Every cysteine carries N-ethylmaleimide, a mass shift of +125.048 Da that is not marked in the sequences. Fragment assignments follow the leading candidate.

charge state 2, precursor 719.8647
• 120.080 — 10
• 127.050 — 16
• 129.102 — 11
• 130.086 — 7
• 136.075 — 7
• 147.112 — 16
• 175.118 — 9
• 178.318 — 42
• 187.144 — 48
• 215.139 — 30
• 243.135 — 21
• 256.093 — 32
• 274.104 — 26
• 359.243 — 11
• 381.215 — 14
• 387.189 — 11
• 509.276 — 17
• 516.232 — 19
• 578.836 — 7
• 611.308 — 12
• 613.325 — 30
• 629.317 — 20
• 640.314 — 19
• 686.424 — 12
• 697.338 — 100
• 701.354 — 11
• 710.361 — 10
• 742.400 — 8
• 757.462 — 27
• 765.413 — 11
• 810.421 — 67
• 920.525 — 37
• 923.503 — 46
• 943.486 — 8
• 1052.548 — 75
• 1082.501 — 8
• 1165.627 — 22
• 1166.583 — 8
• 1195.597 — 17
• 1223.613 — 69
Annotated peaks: {"y1 +K": 147.112, "y3 +SF": 381.215, "y5 +GA": 509.276, "y6 +M": 640.314, "y7 +G": 697.338, "y8 +I": 810.421, "y9 +I": 923.503, "y10 +E": 1052.548, "y11 +I": 1165.627, "b3 +GSE": 274.104, "b4 +I": 387.189, "b5 +E": 516.232, "b6 +I": 629.317, "b7 +I": 742.400, "y1-H2O": 129.102, "y1-NH3": 130.086, "b2-H2O": 127.050, "b3-H2O": 256.093, "b6-H2O": 611.308, "int EI-CO": 215.139, "int EI": 243.135, "F immonium": 120.080}
Match: GSEIEIIGMGASFK
ID confidence: 0.99
Mass error: -1.7 ppm
Matched intensity: 62%
Bond coverage: 9 of 13
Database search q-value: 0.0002

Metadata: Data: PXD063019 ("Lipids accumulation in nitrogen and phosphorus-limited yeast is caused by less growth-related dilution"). Species in the dataset: Yarrowia lipolytica and Rhodotorula toruloides. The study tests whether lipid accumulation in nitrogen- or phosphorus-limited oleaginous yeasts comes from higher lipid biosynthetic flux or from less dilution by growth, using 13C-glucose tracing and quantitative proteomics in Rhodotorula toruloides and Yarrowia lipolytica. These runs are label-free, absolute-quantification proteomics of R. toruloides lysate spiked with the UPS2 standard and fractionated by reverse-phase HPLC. Experimental condition: strain: IFO0880; material: cells; method: label-free data-dependent acquisition, Orbitrap Fusion Lumos. The digesting enzyme was trypsin. Fragmentation by HCD.